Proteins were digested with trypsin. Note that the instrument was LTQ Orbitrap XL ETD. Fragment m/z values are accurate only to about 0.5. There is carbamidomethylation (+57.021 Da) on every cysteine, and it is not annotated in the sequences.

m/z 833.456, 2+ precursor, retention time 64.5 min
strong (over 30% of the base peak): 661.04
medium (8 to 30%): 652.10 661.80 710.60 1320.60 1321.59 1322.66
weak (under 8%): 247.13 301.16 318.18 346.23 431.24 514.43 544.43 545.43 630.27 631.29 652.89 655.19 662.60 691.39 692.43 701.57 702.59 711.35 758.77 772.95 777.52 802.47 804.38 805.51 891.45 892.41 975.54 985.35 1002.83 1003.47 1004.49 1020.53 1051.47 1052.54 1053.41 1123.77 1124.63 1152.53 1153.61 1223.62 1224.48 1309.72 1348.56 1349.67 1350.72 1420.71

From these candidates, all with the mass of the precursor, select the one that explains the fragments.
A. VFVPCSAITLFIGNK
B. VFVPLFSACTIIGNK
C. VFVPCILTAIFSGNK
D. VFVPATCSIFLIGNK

D, that is, VFVPATCSIFLIGNK.

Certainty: 99%
Fragment annotation:
b2 247.13
b3 346.23
y4 431.24
y5 544.43
y12-H2O^2 652.10
y12^2 661.04
y6 691.39
y6 13C 692.43
y13^2 710.60
y7 804.38
y8 891.45
y8 13C 892.41
b9 975.54
y9 1051.47
y9 13C 1052.54
y10 1152.53
y12 1320.60
y12 13C 1321.59
b12 1348.56
b12 13C 1349.67